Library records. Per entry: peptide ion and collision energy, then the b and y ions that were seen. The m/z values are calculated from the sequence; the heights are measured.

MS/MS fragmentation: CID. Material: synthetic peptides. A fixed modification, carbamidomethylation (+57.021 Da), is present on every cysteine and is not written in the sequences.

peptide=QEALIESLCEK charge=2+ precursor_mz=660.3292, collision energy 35
258.108 = 64 b2
276.155 = 26 y2
318.655 = 1 y5++
329.146 = 72 b3
383.176 = 2 y6++
436.186 = 142 y3
439.718 = 4 y7++
442.230 = 97 b4
496.260 = 27 y8++
531.779 = 22 y9++
549.270 = 93 y4
555.314 = 81 b5
596.300 = 23 y10++
636.302 = 438 y5
684.356 = 42 b6
765.345 = 999 y6
771.388 = 22 b7
878.429 = 741 y7
884.472 = 35 b8
991.513 = 128 y8
1044.503 = 17 b9
1062.550 = 200 y9
1173.546 = 31 b10
1191.593 = 11 y10

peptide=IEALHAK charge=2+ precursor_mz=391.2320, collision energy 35
147.113 = 109 y1
218.150 = 44 y2
243.134 = 240 b2
270.169 = 97 y5++
282.661 = 76 b5++
314.171 = 292 b3
318.179 = 120 b6++
334.690 = 999 y6++
355.209 = 489 y3
427.255 = 121 b4
468.293 = 197 y4
539.330 = 510 y5
564.314 = 83 b5
635.351 = 116 b6
668.373 = 183 y6

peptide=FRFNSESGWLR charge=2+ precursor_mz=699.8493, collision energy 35
288.203 = 119 y2
304.177 = 107 b2
391.185 = 3 b6++
451.245 = 22 b3
474.282 = 48 y3
531.304 = 146 y4
548.265 = 40 y9++
556.251 = 42 b9++
565.288 = 91 b4
612.793 = 83 b10++
618.336 = 999 y5
626.315 = 98 y10++
652.320 = 83 b5
747.378 = 157 y6
781.363 = 595 b6
834.410 = 263 y7
868.395 = 66 b7
925.416 = 217 b8
948.453 = 287 y8
1095.522 = 791 y9
1111.496 = 343 b9
1224.580 = 365 b10
1251.623 = 5 y10

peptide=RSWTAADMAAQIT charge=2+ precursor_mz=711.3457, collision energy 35
233.150 = 24 y2
244.140 = 6 b2
337.174 = 2 b6++
361.208 = 25 y3
430.220 = 16 b3
432.245 = 33 y4
495.727 = 70 b9++
503.282 = 29 y5
531.245 = 125 b10++
531.267 = 125 b4
595.275 = 488 b11++
602.305 = 87 b5
634.323 = 59 y6
651.817 = 999 b12++
673.342 = 87 b6
749.350 = 20 y7
788.369 = 43 b7
820.387 = 15 y8
891.424 = 22 y9
919.409 = 91 b8
990.446 = 103 b9
992.472 = 13 y10
1061.483 = 101 b10
1178.551 = 5 y11
1189.542 = 184 b11
1265.583 = 2 y12
1302.626 = 10 b12

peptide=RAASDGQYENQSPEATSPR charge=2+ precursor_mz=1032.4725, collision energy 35
299.183 = 4 b3
359.204 = 11 y3
386.215 = 22 b4
460.251 = 9 y4
501.242 = 706 b5
531.289 = 192 y5
558.263 = 8 b6
608.284 = 1 y11++
610.768 = 2 b11++
654.284 = 4 b12++
660.331 = 6 y6
686.322 = 22 b7
702.811 = 1 b13++
753.845 = 1 y13++
757.384 = 79 y7
767.332 = 3 b14++
802.850 = 3 b15++
844.416 = 58 y8
849.385 = 34 b8
853.374 = 1 b16++
883.385 = 2 y16++
896.890 = 2 b17++
918.903 = 2 y17++
945.417 = 4 b18++
954.422 = 15 y18++
972.474 = 54 y9
978.428 = 182 b9
1086.517 = 211 y10
1092.470 = 33 b10
1215.560 = 30 y11
1220.529 = 57 b11
1307.561 = 98 b12
1378.623 = 25 y12
1404.614 = 4 b13
1506.682 = 17 y13
1533.656 = 185 b14
1563.703 = 999 y14
1604.694 = 29 b15
1678.730 = 16 y15
1705.741 = 21 b16
1765.762 = 13 y16
1792.773 = 28 b17
1836.799 = 18 y17
1889.826 = 6 b18
1907.837 = 36 y18

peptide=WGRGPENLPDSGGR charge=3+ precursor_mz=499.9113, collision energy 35
175.119 = 5 y1
229.119 = 4 b4++
232.140 = 2 y2
244.108 = 2 b2
246.114 = 3 y5++
289.162 = 17 y3
294.640 = 390 y6++
342.167 = 16 b6++
351.182 = 32 y7++
376.194 = 115 y4
399.188 = 57 b7++
400.209 = 10 b3
408.204 = 13 y8++
455.730 = 356 b8++
491.221 = 134 y5
504.257 = 1 b9++
521.252 = 3 y10++
549.762 = 3 y11++
554.283 = 5 b5
561.770 = 37 b10++
588.274 = 999 y6
605.286 = 11 b11++
627.813 = 15 y12++
656.324 = 32 y13++
662.307 = 3 b13++
683.326 = 55 b6
701.358 = 21 y7
797.369 = 49 b7
815.401 = 9 y8
910.453 = 139 b8
944.443 = 1 y9
1041.496 = 1 y10